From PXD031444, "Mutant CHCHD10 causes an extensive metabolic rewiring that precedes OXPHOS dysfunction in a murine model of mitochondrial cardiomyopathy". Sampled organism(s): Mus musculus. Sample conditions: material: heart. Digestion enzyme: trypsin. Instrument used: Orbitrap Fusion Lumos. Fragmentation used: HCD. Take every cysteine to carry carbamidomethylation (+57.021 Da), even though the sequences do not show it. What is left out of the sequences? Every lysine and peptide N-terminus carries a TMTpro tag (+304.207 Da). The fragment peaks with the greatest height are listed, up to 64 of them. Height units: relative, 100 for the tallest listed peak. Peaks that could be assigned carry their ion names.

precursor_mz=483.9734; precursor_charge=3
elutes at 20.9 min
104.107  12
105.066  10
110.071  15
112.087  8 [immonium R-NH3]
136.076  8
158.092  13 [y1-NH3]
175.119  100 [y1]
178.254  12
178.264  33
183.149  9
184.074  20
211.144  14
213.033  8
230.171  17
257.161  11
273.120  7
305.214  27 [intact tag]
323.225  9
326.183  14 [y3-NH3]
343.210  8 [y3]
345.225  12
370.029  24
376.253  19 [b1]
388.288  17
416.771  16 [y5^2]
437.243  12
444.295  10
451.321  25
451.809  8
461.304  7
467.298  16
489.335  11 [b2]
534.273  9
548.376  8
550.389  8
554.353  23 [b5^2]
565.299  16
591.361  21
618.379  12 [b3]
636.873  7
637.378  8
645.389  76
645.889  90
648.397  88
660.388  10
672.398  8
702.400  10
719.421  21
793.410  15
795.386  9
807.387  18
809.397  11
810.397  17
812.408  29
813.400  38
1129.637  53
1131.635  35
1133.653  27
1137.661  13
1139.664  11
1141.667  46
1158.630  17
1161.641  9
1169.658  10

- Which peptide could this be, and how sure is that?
  AIEGKPAR, probability 95%